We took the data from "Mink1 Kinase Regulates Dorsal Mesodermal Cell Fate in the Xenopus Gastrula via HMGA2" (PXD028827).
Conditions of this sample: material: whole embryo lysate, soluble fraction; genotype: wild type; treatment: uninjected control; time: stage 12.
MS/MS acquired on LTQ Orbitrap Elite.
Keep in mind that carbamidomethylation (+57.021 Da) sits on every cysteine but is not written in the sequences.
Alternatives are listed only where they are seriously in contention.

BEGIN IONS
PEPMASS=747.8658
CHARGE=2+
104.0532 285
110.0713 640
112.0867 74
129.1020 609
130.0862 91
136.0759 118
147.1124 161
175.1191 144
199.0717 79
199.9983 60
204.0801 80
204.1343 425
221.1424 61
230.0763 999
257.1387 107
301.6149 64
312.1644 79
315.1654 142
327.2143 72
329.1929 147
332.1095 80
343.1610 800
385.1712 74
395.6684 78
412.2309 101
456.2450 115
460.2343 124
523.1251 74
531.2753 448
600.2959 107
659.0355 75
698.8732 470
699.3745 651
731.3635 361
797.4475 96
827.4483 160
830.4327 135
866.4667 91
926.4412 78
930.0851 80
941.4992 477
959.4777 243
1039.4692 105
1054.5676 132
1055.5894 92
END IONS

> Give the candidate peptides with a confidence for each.
DNLLNKVS[+79.9663]PTEGK - 99%

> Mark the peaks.
147.1124 -> y1, 204.1343 -> y2, 531.2753 -> y5, 1039.4692 -> y9, 230.0763 -> b2, 343.1610 -> b3, 456.2450 -> b4, 797.4475 -> b7, 129.1020 -> y1-18, 130.0862 -> y1-17, 600.2959 -> y6-98, 699.3745 -> y7-98, 827.4483 -> y8-98, 941.4992 -> y9-98, 866.4667 -> b8-98, 315.1654 -> a3, 698.8732 -> parent-98^2+, 385.1712 -> int. PTEG

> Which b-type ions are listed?
b2, b3, b4 and b7.

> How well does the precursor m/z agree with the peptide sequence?
We calculate m/z 747.8636, so the error is +2.9 ppm.

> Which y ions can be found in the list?
y1, y2, y5 and y9.

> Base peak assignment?
mz=230.0763; ion=b2; description=the first 2 residues (DN), charge 1+